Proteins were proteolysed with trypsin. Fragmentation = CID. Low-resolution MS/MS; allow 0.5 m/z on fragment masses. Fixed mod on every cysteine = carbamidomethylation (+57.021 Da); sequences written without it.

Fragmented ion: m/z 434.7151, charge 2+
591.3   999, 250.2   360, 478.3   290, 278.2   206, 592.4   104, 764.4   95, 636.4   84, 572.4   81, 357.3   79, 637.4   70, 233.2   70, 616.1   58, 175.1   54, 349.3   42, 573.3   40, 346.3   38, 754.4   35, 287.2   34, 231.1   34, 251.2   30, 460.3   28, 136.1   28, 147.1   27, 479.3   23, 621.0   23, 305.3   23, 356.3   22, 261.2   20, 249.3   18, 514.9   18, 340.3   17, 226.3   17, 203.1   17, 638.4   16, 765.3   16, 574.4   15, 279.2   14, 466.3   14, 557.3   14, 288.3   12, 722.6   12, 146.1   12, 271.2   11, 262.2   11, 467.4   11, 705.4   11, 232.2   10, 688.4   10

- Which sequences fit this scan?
  * NYIEAMK (99%)

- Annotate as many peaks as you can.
  591.3 → y5
250.2 → a2
478.3 → y4
278.2 → b2 or y2
592.4 → y5 isotope
349.3 → y3
754.4 → y6
460.3 → y4-18
136.1 → imm. Y
147.1 → y1
479.3 → y4 isotope

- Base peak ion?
  m/z 591.3 = y5; the last 5 residues (IEAMK), charge 1+.

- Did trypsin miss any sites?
  Zero.